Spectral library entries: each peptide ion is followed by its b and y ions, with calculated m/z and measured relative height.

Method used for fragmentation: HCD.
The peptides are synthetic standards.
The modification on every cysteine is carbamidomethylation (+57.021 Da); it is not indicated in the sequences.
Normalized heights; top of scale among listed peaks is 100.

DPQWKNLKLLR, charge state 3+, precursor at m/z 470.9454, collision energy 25
213.087	10	b2
341.146	10	b3
378.758	20	y6++
401.287	50	y3
442.806	30	y7++
529.382	20	y4
535.845	100	y8++
599.875	50	y9++
648.401	10	y10++

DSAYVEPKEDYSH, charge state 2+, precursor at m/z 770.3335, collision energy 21
156.077	58	y1
203.066	2	b2
243.109	18	y2
274.103	18	b3
406.172	20	y3
437.167	52	b4
502.720	3	y8++
521.199	6	y4
536.235	39	b5
552.254	18	y9++
633.786	40	y10++
650.242	4	y5
665.278	28	b6
669.304	27	y11++
712.820	29	y12++
762.330	11	b7
778.337	3	y6
875.389	100	y7
1004.432	64	y8
1019.468	5	b9
1103.500	42	y9
1134.495	15	b10
1266.564	6	y10
1297.558	7	b11
1384.590	12	b12

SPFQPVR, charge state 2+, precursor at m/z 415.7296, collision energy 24
175.119	9	y1
185.092	28	b2
274.187	1	y2
323.687	9	y5++
332.160	12	b3
371.240	92	y3
372.214	100	y6++
460.219	12	b4
499.299	46	y4
646.367	76	y5
656.340	2	b6
743.420	4	y6

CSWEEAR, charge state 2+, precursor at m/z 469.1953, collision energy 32
175.119	23	y1
246.156	37	y2
248.070	23	b2
345.664	2	y5++
375.199	31	y3
434.149	5	b3
504.241	69	y4
690.321	100	y5
777.353	48	y6

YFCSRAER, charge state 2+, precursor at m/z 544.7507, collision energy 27
175.119	100	y1
311.139	27	b2
375.199	10	y3
389.685	9	y6++
463.219	14	y7++
471.170	10	b3
618.332	5	y5
714.303	5	b5
778.362	10	y6
785.340	6	b6
914.383	86	b7

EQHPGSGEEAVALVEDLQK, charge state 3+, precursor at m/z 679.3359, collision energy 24
147.113	9	y1
258.108	3	b2
275.171	6	y2
366.200	5	y6++
388.255	6	y3
395.167	3	b3
411.672	2	b8++
422.742	10	y7++
458.261	7	y8++
476.194	10	b9++
503.282	16	y4
507.795	4	y9++
511.712	49	b10++
561.247	42	b11++
596.765	54	b12++
632.325	58	y5
653.307	27	b13++
693.295	1	b7
702.841	5	b14++
731.393	100	y6
767.363	2	b15++
821.420	2	y16++
822.338	5	b8
824.876	5	b16++
844.477	73	y7
881.418	1	b17++
915.515	83	y8
945.447	1	b18++
951.380	8	b9
1014.583	12	y9
1022.417	38	b10
1085.620	3	y10
1121.486	14	b11
1192.523	18	b12
1305.607	3	b13

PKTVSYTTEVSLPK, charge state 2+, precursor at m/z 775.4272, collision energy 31
147.113	13	y1
226.155	93	b2
244.166	100	y2
327.203	26	b3
357.250	3	y3
426.271	13	b4
444.282	13	y4
513.303	5	b5
543.350	12	y5
676.366	10	b6
726.901	25	y13++
773.440	10	y7
777.414	4	b7
874.488	24	y8
1007.504	8	b9
1037.551	22	y9
1106.573	9	b10
1124.583	57	y10
1193.605	9	b11
1223.652	23	y11
1306.689	28	b12
1324.699	51	y12

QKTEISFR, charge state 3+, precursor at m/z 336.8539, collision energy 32
175.119	65	y1
322.187	27	y2
358.208	3	b3
409.219	100	y3
487.251	3	b4
522.303	17	y4
651.346	6	y5
752.394	9	y6

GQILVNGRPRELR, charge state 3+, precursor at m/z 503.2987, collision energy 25
175.119	26	y1
186.087	72	b2
288.203	44	y2
299.171	26	b3
335.703	8	y5++
442.265	5	y7++
499.286	15	y8++
511.324	8	b5
548.820	44	y9++
605.362	87	y10++
610.847	69	b11++
661.904	100	y11++
667.389	8	b12++

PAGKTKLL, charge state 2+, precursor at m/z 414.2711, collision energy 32
132.102	29	y1
169.097	71	b2
226.119	18	b3
245.186	25	y2
292.182	28	b6++
330.226	7	y6++
348.724	69	b7++
354.214	26	b4
365.745	29	y7++
373.281	31	y3
455.261	14	b5
474.329	21	y4
583.356	20	b6
602.424	12	y5
659.445	72	y6
696.440	8	b7
730.482	100	y7

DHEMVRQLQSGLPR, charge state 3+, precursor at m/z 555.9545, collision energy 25
253.093	40	b2
382.136	10	b3
505.248	5	b8++
527.809	10	y9++
529.309	10	y5
569.277	10	b9++
577.344	15	y10++
642.864	40	y11++
657.368	10	y6
707.385	100	y12++